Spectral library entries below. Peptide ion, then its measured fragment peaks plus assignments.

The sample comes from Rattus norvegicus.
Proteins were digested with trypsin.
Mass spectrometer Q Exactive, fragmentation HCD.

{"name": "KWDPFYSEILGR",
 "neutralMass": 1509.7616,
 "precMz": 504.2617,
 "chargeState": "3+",
 "mz": [147.11, 149.04, 155.08, 157.13, 158.09, 167.06, 169.13, 173.13, 175.12, 181.13, 183.11, 183.15, 185.13, 185.17, 187.09, 189.09, 191.12, 197.13, 199.07, 199.18, 201.12, 211.14, 215.11, 217.08, 217.13, 219.15, 228.14, 229.12, 232.14, 233.09, 244.17, 245.13, 251.10, 260.20, 262.15, 283.14, 299.06, 300.06, 300.17, 300.81, 301.06, 328.20, 345.22, 384.20, 388.20, 408.19, 412.20, 416.04, 430.21, 458.31, 495.22, 527.26, 569.34, 587.35, 646.33, 674.36, 675.38, 763.44, 796.33, 822.47, 823.48, 837.44, 838.43, 1053.47],
 "intensity": [18, 10, 9, 41, 16, 8, 7, 7, 55, 9, 10, 8, 16, 8, 20, 18, 19, 14, 7, 11, 16, 8, 20, 24, 15, 13, 8, 7, 57, 10, 15, 24, 7, 8, 10, 10, 16, 20, 12, 21, 8, 10, 93, 11, 15, 11, 14, 11, 32, 100, 8, 27, 14, 52, 15, 95, 25, 20, 8, 12, 13, 40, 18, 17],
 "annotation": ["", "", "", "", "b2^2", "", "", "", "y1", "", "", "", "", "", "", "internal SE-CO", "", "", "internal SE-H2O", "", "", "", "y2-NH3", "internal SE", "internal PF-CO", "", "", "", "y2", "internal YS-H2O", "", "internal PF", "internal YS", "", "", "", "", "", "", "", "", "y3-NH3", "y3", "", "", "internal PFY", "b3-H2O", "", "b3", "y4", "internal PFYS", "b4", "y5-H2O", "y5", "", "", "", "", "", "", "", "y7", "", "b8"]}
Estimated probability: 99%

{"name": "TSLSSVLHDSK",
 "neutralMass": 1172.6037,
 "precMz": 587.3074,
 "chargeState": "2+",
 "mz": [142.09, 143.08, 143.12, 147.11, 157.13, 159.09, 161.09, 171.08, 171.11, 173.13, 175.12, 183.15, 185.16, 187.11, 187.14, 189.09, 197.13, 199.18, 201.12, 207.11, 212.82, 213.16, 215.10, 215.14, 221.13, 227.17, 228.13, 234.14, 249.16, 253.09, 263.14, 277.15, 284.16, 284.19, 300.79, 326.24, 349.17, 362.21, 376.22, 390.24, 429.22, 486.23, 599.31, 683.35, 785.41, 796.44, 872.44, 959.51, 985.53],
 "intensity": [12, 13, 21, 36, 20, 23, 37, 17, 17, 47, 40, 14, 19, 40, 12, 48, 17, 23, 31, 20, 22, 22, 16, 17, 15, 36, 13, 38, 22, 13, 27, 49, 35, 14, 17, 34, 15, 16, 40, 39, 11, 36, 38, 23, 41, 24, 100, 21, 39],
 "annotation": ["", "", "", "y1", "", "", "a2", "b2-H2O", "", "", "", "", "", "", "", "b2", "", "", "", "", "", "", "", "", "", "", "", "y2", "", "", "", "", "b3-H2O", "", "", "", "y3", "", "", "", "", "y4", "y5", "", "y7", "", "y8", "", "y9"]}
Estimated probability: 99%

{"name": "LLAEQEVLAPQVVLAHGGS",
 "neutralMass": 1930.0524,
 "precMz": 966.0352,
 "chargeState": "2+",
 "mz": [147.11, 159.08, 175.12, 199.18, 201.09, 213.16, 226.12, 227.18, 230.11, 240.10, 244.17, 246.16, 258.11, 298.21, 300.81, 314.17, 317.15, 325.19, 329.14, 357.14, 369.14, 424.26, 427.25, 428.19, 442.23, 453.23, 458.19, 468.21, 524.26, 534.20, 541.27, 557.26, 571.27, 595.31, 608.37, 625.31, 640.34, 642.34, 670.34, 679.41, 684.36, 738.41, 739.40, 741.39, 745.44, 755.41, 765.42, 783.42, 802.45, 854.46, 896.50, 930.52, 1035.56, 1148.64, 1219.62, 1220.60, 1247.72, 1248.70, 1258.65, 1313.69, 1358.73, 1376.76, 1487.78, 1504.79],
 "intensity": [10, 19, 14, 37, 14, 7, 12, 45, 8, 16, 14, 9, 26, 20, 18, 10, 9, 27, 13, 25, 9, 10, 11, 23, 12, 10, 13, 10, 11, 8, 39, 8, 15, 8, 25, 8, 21, 8, 31, 12, 25, 8, 9, 9, 14, 8, 8, 31, 10, 17, 10, 11, 100, 90, 9, 9, 34, 19, 10, 8, 10, 33, 14, 8],
 "annotation": ["", "", "", "a2", "internal AE", "internal VL", "internal PQ", "b2", "internal EQ-CO", "internal EQ-H2O", "", "", "internal EQ", "b3", "", "internal LAE", "", "internal PQV", "internal AEQ", "", "", "internal PQVV", "b4", "y5", "internal LAEQ", "", "internal AEQE", "", "", "", "y6", "", "", "", "internal PQVVLA", "", "y7", "", "", "", "b6", "", "y8", "", "", "", "b7-H2O", "b7", "", "", "b8", "", "y11", "y12", "", "", "y13", "", "", "", "y14-H2O", "y14", "y15-NH3", "y15"]}
Estimated probability: 99%